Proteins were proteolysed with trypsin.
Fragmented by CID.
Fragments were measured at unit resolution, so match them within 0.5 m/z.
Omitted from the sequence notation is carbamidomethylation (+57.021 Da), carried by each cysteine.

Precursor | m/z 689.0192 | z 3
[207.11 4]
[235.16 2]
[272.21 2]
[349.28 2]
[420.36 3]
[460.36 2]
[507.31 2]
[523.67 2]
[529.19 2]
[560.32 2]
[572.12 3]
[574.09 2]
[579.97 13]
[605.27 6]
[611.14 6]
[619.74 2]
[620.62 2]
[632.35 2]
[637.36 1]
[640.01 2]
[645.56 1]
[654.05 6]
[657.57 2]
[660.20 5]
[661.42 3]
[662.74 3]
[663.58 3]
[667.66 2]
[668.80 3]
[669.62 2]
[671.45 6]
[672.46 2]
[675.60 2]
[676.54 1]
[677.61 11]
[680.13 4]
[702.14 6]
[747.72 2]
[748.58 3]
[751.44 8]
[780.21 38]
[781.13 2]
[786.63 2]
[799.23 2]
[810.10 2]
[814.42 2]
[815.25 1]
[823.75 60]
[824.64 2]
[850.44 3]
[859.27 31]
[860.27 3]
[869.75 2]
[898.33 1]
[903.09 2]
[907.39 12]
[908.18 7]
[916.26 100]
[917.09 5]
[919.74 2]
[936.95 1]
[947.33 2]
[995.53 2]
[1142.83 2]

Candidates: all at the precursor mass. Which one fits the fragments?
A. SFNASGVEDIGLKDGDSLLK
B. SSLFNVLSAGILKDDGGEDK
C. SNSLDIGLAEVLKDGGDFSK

Option A. Series b and y, matched ions: 20 for A, 4 for B and 1 for C.

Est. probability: 99%
Fragment assignments: 523.67 y10 2+ | 579.97 y11 2+ | 702.14 y13 2+ | 780.21 y15 2+ | 823.75 y16 2+ | 859.27 y17 2+ | 916.26 y18 2+ | 420.36 b4 | 663.58 b7 | 207.11 a2 | 907.39 b9 or y18-H2O 2+